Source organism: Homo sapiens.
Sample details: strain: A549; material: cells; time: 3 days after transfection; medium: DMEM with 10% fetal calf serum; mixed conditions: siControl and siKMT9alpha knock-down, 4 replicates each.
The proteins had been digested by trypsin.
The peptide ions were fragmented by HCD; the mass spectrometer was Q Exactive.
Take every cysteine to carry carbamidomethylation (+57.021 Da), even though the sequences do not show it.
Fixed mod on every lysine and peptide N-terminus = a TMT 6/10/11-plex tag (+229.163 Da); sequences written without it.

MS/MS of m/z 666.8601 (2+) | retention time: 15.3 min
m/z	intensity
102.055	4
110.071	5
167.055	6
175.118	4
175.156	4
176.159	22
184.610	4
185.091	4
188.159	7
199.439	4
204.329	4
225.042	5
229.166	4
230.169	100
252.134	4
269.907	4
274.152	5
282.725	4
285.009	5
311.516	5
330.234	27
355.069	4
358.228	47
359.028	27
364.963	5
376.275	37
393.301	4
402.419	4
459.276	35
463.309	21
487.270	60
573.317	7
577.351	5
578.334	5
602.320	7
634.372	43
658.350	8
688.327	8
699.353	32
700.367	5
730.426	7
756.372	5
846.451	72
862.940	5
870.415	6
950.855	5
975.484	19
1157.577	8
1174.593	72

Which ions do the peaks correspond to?
102.055 = imm(E), 230.169 = intact tag, 330.234 = a1, 358.228 = b1, 376.275 = y1, 459.276 = a2, 463.309 = y2, 487.270 = b2, 577.351 = y3, 634.372 = y4, 658.350 = p-NH3++, 699.353 = b4, 756.372 = b5, 846.451 = y6, 870.415 = b6

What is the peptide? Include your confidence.
QEPN[Deamidated]GNSK
Confidence: 99%

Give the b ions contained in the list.
b1, b2, b4, b5 and b6.

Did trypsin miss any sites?
None present.

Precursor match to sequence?
By calculation the m/z is 666.8616, which means an error of -2.3 ppm.